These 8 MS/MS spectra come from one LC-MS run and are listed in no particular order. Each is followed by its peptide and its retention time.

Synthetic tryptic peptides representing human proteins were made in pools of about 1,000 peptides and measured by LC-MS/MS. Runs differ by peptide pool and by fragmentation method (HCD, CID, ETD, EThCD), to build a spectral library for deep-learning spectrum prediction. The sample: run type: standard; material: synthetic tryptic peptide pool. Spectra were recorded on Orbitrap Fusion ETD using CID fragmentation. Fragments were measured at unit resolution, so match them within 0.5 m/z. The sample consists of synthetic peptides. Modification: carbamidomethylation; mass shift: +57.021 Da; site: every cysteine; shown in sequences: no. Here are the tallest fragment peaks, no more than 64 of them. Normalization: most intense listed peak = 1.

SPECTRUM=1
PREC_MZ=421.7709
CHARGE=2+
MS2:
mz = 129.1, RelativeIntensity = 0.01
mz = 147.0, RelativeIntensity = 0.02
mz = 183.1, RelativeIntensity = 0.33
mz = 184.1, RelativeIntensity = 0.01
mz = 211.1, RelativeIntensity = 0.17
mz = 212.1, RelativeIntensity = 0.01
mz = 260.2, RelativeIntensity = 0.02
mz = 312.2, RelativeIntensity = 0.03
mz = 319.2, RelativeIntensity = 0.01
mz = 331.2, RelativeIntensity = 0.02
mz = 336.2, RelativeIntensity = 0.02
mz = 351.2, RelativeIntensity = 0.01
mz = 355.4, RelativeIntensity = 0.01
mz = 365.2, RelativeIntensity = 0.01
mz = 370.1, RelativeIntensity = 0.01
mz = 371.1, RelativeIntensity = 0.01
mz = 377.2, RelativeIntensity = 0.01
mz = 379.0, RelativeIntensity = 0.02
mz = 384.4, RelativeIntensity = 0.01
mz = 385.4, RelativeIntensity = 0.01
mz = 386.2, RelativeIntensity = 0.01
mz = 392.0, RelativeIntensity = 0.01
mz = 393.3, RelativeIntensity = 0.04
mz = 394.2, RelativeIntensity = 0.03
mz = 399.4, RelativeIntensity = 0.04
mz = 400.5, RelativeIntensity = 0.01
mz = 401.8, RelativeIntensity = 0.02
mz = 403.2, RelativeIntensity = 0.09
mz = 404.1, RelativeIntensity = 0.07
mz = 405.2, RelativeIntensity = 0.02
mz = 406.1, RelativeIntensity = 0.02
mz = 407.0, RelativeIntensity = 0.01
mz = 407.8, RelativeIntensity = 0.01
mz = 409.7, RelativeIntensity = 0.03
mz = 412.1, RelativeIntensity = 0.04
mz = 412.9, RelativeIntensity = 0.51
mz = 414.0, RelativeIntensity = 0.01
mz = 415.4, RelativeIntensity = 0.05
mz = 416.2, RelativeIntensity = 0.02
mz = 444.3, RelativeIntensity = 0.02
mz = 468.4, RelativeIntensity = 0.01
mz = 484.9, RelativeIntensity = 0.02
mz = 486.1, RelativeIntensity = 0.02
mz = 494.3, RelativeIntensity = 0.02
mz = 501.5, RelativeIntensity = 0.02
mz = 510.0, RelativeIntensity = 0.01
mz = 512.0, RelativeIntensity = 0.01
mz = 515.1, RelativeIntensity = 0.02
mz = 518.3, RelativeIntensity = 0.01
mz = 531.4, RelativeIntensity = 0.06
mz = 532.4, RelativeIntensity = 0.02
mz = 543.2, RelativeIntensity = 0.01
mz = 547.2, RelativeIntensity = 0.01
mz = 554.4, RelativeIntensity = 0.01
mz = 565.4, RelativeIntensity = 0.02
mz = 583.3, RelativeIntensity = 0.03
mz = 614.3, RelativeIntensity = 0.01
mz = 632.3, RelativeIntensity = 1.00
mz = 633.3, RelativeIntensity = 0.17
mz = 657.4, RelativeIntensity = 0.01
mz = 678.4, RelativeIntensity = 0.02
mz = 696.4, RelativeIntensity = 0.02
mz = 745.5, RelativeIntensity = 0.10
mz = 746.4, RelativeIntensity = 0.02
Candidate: PITSIALK
Confidence: 0.99
Annotated peaks: 147.0: y1, 183.1: a2, 211.1: b2, 312.2: b3, 331.2: y3, 412.9: precursor-H2O^2, 531.4: y5, 532.4: y5 M+1, 583.3: b6, 632.3: y6, 633.3: y6 M+1, 678.4: b7-H2O, 696.4: b7, 745.5: y7, 746.4: y7 M+1
RT: 31.2 min

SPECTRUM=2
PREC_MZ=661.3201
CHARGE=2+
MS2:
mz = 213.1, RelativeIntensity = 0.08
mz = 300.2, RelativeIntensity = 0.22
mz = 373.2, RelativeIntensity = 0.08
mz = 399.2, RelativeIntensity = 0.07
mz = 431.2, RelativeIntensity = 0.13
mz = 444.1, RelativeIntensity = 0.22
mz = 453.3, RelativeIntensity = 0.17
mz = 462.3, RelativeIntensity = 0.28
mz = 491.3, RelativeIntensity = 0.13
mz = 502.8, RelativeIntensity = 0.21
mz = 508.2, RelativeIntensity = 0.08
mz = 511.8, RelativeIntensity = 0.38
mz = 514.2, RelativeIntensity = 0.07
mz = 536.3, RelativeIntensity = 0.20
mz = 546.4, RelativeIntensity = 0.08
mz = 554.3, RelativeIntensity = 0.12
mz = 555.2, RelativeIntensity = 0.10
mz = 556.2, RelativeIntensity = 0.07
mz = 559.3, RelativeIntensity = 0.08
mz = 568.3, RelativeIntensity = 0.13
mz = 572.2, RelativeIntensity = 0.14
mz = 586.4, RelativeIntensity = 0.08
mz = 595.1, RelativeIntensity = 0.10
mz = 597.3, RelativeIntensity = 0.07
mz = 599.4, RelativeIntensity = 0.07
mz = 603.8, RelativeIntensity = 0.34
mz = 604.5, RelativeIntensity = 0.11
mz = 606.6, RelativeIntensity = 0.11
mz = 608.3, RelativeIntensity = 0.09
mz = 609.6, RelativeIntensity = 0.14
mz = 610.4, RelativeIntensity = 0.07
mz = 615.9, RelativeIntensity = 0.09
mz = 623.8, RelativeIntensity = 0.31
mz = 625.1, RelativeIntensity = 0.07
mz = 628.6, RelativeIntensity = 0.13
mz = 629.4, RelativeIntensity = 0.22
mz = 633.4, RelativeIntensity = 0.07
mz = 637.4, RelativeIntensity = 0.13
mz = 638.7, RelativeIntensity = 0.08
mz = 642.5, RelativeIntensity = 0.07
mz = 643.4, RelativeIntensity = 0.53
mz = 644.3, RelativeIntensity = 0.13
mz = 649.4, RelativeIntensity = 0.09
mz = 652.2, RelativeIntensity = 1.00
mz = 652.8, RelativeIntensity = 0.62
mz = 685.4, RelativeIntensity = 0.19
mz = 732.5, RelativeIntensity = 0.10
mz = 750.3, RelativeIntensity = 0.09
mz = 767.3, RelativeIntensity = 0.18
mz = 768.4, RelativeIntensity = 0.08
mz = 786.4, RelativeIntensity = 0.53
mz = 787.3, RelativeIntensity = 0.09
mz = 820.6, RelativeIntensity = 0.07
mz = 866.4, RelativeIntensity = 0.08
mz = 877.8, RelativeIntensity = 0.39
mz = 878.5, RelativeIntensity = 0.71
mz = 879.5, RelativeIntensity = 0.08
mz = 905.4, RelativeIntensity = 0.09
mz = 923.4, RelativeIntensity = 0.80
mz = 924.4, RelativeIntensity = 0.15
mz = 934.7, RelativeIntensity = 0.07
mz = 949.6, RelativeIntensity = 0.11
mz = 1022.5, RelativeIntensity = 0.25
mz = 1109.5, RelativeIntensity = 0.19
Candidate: DAIVHTLQACHG
Confidence: 0.99
Annotated peaks: 213.1: y2, 300.2: b3, 373.2: y3, 399.2: b4, 444.1: y4, 462.3: y8^2, 508.2: a5, 511.8: y9^2, 536.3: b5, 554.3: y5-H2O, 568.3: y10^2, 572.2: y5, 603.8: y11^2, 623.8: b11^2, 637.4: b6, 652.2: precursor-H2O^2, 685.4: y6, 732.5: b7-H2O, 750.3: b7, 786.4: y7, 787.3: y7 M+1, 878.5: b8, 879.5: b8 M+1, 905.4: y8-H2O, 923.4: y8, 924.4: y8 M+1, 949.6: b9, 1022.5: y9, 1109.5: b10
RT: 25.0 min

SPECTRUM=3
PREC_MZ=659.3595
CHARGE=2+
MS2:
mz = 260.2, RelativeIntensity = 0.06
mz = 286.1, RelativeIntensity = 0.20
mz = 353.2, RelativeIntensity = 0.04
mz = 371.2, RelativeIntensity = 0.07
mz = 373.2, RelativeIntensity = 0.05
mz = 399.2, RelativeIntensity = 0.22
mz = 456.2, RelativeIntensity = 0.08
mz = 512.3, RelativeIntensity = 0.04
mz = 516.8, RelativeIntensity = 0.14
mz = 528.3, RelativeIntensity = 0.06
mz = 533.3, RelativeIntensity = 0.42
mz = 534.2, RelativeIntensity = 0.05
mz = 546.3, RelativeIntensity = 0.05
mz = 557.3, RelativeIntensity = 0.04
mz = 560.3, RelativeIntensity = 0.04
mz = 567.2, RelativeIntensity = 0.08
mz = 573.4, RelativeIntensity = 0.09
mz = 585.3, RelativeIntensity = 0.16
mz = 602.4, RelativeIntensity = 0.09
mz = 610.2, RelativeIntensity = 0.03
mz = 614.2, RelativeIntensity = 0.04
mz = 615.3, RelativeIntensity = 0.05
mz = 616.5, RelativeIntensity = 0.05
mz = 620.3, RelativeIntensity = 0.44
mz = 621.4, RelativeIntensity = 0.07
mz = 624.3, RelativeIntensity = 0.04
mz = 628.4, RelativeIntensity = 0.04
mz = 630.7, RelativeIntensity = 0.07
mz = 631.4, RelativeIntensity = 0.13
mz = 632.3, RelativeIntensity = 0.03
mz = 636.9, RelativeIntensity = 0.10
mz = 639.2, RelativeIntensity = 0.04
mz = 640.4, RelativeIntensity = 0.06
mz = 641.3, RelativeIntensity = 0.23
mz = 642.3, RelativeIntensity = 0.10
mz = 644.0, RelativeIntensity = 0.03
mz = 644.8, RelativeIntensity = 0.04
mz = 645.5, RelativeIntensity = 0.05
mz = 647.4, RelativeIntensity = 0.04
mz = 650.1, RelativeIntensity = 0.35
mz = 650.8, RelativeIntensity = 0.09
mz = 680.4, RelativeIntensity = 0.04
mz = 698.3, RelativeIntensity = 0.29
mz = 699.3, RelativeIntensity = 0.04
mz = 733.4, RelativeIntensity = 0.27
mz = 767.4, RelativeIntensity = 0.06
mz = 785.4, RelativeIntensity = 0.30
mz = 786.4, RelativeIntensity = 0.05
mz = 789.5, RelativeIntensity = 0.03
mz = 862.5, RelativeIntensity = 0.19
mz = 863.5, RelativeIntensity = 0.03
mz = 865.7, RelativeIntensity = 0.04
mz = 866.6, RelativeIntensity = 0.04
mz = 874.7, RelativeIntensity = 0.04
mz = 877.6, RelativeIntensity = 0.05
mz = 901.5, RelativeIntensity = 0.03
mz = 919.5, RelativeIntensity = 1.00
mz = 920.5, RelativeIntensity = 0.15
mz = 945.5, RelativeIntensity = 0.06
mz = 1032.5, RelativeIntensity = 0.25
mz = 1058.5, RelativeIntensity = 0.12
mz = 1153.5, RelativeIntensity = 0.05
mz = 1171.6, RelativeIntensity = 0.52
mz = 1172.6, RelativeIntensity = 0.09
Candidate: GDIIGELSCLLK
Confidence: 0.99
Annotated peaks: 260.2: y2, 286.1: b3, 371.2: a4, 373.2: y3, 399.2: b4, 456.2: b5, 516.8: y9^2, 533.3: y4, 534.2: y4 M+1, 557.3: a6, 567.2: b6-H2O, 573.4: y10^2, 585.3: b6, 602.4: y5-H2O, 620.3: y5, 621.4: y5 M+1, 650.1: precursor-H2O^2, 680.4: b7-H2O, 698.3: b7, 699.3: b7 M+1, 733.4: y6, 767.4: b8-H2O, 785.4: b8, 786.4: b8 M+1, 862.5: y7, 863.5: y7 M+1, 901.5: y8-H2O, 919.5: y8, 920.5: y8 M+1, 945.5: b9, 1032.5: y9, 1058.5: b10, 1153.5: b11-H2O, 1171.6: b11, 1172.6: b11 M+1
RT: 56.6 min

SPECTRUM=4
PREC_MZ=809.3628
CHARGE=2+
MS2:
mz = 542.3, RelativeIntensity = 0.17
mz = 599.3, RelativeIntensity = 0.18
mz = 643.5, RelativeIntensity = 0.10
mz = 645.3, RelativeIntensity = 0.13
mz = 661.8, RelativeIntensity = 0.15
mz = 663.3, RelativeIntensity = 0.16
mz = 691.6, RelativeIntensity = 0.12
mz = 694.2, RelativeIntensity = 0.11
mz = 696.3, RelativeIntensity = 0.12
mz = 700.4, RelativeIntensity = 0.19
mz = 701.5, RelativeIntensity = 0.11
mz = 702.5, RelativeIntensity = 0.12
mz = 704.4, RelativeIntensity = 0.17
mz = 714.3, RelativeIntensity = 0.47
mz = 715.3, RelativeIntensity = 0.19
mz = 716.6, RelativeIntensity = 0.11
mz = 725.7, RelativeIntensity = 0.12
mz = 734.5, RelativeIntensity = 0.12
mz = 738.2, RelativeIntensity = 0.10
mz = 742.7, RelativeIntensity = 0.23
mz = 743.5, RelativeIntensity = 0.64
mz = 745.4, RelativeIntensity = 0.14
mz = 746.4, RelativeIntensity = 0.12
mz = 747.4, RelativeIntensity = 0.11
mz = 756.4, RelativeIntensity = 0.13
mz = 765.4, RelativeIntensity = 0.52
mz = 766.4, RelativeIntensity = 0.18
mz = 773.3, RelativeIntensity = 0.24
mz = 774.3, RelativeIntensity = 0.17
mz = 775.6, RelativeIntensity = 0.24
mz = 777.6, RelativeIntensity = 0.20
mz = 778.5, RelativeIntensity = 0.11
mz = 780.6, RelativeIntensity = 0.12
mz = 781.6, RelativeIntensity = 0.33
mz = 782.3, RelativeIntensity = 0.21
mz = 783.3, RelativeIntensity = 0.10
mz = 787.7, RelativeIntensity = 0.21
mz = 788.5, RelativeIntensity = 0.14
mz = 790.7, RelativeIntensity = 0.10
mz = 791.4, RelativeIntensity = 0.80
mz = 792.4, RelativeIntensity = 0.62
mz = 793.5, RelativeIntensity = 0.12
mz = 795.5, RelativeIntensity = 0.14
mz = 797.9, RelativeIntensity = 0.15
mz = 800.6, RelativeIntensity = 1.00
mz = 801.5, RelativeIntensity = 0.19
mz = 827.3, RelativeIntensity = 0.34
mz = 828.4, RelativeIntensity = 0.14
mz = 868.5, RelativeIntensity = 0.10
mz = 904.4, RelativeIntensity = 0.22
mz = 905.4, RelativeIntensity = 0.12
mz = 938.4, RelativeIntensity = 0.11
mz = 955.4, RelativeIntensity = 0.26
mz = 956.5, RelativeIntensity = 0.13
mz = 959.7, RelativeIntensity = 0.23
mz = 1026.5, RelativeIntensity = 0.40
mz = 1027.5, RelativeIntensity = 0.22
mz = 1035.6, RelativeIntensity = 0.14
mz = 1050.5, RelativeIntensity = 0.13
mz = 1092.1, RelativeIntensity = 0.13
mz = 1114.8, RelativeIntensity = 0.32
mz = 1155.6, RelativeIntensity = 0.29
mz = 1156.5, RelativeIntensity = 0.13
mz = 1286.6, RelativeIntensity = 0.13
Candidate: MSLMEAQIDTNVEH
Confidence: 0.99
Annotated peaks: 599.3: y5, 645.3: b6-H2O, 663.3: b6, 696.3: y6-H2O, 700.4: y12^2, 714.3: y6, 715.3: y6 M+1, 773.3: b7-H2O, 791.4: b7, 800.6: precursor-H2O^2, 827.3: y7, 828.4: y7 M+1, 904.4: b8, 905.4: b8 M+1, 938.4: y8-NH3, 955.4: y8, 956.5: y8 M+1, 1026.5: y9, 1027.5: y9 M+1, 1155.6: y10, 1156.5: y10 M+1, 1286.6: y11
RT: 37.3 min

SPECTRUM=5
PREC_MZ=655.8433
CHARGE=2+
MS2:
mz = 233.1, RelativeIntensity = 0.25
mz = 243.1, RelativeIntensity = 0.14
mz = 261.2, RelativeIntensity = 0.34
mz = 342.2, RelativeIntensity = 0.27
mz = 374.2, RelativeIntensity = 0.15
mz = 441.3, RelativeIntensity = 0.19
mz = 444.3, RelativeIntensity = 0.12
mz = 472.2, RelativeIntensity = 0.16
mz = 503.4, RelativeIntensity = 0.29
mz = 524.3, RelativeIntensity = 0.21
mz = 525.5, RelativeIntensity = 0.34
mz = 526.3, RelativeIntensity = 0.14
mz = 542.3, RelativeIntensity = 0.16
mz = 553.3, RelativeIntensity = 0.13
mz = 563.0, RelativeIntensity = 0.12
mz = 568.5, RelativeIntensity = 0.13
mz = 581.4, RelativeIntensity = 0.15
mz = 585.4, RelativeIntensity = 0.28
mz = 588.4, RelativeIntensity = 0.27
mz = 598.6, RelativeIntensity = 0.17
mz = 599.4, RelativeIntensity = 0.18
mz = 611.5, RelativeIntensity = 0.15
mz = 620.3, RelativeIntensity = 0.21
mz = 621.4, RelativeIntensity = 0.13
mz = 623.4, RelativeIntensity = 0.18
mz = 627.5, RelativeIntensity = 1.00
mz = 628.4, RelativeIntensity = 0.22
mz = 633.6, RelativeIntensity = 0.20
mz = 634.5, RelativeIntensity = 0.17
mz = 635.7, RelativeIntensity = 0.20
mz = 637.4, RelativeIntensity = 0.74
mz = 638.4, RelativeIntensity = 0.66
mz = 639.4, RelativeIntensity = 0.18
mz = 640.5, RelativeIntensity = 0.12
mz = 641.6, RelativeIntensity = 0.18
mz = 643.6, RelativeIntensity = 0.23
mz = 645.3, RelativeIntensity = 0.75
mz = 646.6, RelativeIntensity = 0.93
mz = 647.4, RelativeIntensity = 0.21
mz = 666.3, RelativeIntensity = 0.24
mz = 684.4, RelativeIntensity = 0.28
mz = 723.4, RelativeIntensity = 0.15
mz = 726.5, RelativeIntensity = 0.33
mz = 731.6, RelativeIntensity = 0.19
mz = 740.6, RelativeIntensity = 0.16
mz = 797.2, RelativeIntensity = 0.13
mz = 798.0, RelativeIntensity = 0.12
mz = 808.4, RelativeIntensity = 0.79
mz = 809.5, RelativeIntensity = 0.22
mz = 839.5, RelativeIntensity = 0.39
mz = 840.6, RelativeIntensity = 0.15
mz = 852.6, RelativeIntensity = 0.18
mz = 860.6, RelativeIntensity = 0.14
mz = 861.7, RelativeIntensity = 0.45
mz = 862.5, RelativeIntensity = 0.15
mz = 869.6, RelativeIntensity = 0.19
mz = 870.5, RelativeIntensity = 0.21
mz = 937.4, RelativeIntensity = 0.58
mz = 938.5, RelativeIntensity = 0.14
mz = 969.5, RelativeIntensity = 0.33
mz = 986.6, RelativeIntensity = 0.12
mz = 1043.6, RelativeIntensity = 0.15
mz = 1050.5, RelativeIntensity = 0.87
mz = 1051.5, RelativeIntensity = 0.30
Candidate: LFLEYGFVSVH
Confidence: 0.99
Annotated peaks: 233.1: a2, 243.1: b2-H2O, 261.2: b2, 342.2: y3, 374.2: b3, 441.3: y4, 503.4: b4, 588.4: y5, 599.4: y10^2, 645.3: y6, 646.6: precursor-H2O^2, 666.3: b5, 723.4: b6, 808.4: y7, 809.5: y7 M+1, 870.5: b7, 937.4: y8, 938.5: y8 M+1, 969.5: b8, 1050.5: y9, 1051.5: y9 M+1
RT: 48.7 min

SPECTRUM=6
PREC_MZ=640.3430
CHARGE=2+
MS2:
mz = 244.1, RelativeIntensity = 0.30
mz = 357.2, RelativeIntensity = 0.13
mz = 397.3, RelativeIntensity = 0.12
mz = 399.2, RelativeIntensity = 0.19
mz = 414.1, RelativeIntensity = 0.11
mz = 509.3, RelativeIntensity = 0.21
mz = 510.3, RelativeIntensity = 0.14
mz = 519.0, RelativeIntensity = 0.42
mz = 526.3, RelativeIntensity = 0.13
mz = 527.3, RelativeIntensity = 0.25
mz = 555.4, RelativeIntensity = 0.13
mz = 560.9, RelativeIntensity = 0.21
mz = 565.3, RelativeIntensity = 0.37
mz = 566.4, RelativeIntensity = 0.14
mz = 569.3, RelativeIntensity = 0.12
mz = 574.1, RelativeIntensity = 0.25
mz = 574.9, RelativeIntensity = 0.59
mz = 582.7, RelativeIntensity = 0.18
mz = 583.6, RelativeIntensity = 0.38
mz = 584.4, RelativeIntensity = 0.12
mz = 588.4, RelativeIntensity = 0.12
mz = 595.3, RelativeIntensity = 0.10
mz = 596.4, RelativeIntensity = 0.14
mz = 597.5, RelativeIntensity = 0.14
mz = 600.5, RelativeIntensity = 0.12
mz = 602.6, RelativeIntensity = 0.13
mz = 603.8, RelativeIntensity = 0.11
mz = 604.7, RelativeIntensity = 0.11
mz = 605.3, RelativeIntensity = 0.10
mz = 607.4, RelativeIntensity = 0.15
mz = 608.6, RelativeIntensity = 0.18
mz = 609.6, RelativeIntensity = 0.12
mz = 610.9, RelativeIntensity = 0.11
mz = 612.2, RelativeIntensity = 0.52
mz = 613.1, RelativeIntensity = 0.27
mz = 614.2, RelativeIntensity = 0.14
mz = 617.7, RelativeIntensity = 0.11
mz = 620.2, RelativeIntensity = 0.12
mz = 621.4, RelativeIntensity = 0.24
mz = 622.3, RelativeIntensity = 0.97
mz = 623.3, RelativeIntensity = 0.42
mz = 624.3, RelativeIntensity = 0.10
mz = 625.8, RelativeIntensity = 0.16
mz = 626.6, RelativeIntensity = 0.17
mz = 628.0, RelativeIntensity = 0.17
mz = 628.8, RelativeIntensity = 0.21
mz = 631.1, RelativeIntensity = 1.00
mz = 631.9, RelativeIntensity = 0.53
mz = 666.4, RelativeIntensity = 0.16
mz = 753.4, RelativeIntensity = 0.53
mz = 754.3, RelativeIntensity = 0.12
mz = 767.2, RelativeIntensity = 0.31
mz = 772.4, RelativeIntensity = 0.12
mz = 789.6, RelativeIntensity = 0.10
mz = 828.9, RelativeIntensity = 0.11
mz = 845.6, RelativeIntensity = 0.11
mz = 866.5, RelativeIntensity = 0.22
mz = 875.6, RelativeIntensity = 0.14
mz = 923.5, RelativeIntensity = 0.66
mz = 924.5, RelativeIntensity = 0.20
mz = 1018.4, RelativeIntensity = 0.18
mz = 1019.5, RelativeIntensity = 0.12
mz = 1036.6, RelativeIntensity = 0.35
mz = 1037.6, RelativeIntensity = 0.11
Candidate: DQLGLSFHLHL
Confidence: 0.99
Annotated peaks: 244.1: b2, 357.2: b3, 414.1: b4, 509.3: b5-H2O, 519.0: y9^2, 527.3: b5, 574.9: b10^2, 596.4: b6-H2O, 631.1: precursor-H2O^2, 666.4: y5, 753.4: y6, 754.3: y6 M+1, 866.5: y7, 923.5: y8, 924.5: y8 M+1, 1036.6: y9, 1037.6: y9 M+1
RT: 46.9 min

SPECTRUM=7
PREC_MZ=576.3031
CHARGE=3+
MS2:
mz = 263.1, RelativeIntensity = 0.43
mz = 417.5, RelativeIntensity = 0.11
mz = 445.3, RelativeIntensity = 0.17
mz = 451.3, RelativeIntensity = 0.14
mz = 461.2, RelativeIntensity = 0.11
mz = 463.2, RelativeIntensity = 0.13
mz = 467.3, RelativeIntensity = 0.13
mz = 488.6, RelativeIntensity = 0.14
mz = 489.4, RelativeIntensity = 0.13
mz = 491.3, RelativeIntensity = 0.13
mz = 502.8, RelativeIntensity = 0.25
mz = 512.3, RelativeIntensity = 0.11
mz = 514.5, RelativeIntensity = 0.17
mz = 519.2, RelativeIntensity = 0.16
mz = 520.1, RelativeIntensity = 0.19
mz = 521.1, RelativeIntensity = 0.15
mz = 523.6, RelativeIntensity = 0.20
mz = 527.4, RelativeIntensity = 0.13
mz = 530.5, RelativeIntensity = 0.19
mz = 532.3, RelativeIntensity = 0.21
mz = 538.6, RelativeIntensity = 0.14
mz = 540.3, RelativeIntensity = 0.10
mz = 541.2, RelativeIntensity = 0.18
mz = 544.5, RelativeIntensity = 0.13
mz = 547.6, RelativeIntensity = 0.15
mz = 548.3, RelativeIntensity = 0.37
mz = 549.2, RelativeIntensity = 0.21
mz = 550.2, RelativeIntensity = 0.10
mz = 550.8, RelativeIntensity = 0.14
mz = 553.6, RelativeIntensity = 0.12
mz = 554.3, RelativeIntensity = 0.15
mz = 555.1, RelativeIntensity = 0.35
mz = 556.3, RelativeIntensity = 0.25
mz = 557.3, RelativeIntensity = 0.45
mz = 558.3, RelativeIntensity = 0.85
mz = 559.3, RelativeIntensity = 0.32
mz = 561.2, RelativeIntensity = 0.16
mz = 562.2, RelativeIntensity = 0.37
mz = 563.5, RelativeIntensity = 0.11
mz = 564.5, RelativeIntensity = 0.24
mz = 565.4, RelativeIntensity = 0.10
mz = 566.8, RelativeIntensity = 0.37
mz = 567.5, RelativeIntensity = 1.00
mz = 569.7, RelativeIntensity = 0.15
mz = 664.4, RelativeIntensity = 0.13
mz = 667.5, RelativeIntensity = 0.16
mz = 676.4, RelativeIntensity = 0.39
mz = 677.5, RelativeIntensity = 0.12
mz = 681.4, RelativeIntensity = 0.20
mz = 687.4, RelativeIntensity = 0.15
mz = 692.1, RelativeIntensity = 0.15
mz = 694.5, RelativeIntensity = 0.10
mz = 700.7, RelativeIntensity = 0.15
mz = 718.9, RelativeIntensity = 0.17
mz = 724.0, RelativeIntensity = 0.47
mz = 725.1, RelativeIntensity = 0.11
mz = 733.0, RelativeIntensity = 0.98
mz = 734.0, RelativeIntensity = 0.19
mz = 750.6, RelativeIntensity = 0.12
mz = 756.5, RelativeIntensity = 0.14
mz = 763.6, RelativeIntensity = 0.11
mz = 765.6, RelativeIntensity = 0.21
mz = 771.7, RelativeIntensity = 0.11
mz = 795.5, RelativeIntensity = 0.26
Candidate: HPMALHM(ox)VLPAHLPF
Confidence: 0.90
Could also be: HPM(ox)ALHMVLPAHLPF (0.05)
Positional isomers that this scan does not fully resolve.
Annotated peaks (top candidate): 263.1: y2, 467.3: b8^2, 532.3: b5-H2O, 676.4: b12^2, 681.4: y6, 687.4: b6, 724.0: b13-H2O^2, 733.0: b13^2, 795.5: y14^2
RT: 41.7 min

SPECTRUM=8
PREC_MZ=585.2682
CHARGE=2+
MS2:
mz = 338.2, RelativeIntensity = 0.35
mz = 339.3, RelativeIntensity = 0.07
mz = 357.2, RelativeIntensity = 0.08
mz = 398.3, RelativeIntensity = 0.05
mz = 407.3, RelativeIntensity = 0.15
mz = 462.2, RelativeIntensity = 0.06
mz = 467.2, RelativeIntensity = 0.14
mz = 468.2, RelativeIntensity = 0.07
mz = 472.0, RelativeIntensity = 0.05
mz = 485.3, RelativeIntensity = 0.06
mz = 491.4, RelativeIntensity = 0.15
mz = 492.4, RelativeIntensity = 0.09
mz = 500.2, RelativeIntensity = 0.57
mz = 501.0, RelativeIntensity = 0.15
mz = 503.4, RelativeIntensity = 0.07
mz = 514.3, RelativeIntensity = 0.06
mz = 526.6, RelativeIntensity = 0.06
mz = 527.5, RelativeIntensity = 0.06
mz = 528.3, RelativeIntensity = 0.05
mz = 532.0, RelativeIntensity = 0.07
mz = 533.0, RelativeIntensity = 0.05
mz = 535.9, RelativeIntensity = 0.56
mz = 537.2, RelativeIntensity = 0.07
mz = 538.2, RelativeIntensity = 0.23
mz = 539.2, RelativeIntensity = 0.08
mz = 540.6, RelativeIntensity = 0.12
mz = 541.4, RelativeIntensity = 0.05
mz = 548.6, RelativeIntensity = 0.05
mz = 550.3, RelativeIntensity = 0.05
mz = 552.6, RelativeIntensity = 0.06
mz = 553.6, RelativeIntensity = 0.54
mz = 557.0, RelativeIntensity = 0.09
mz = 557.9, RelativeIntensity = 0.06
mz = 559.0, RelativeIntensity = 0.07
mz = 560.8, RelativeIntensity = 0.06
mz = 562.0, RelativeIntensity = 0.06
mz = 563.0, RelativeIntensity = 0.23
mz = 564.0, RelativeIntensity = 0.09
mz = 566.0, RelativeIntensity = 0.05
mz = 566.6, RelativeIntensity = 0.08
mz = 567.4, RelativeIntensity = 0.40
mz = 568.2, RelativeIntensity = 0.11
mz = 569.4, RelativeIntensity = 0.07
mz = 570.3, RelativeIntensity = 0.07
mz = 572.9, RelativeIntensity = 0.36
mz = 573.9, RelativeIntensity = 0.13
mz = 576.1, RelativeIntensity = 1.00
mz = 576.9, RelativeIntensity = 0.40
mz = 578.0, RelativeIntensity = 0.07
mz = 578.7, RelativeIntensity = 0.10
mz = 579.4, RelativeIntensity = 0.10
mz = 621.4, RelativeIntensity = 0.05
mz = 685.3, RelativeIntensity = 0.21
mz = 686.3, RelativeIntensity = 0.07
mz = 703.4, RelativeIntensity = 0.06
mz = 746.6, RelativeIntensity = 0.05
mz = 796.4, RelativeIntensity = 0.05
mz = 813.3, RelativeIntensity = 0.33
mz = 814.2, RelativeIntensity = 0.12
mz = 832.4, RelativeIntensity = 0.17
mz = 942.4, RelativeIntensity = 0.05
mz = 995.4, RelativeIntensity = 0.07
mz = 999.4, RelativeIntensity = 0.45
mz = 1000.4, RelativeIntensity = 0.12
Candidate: VAGEQM(ox)AEYR
Confidence: 0.99
Annotated peaks: 338.2: y2, 357.2: b4, 407.3: y6^2, 467.2: y3, 485.3: b5, 491.4: y8-H2O^2, 500.2: y8^2, 535.9: y9^2, 538.2: y4, 539.2: y4 M+1, 576.1: precursor-H2O^2, 685.3: y5, 703.4: b7, 796.4: y6-NH3, 813.3: y6, 814.2: y6 M+1, 832.4: b8, 942.4: y7, 995.4: b9, 999.4: y8, 1000.4: y8 M+1
RT: 14.3 min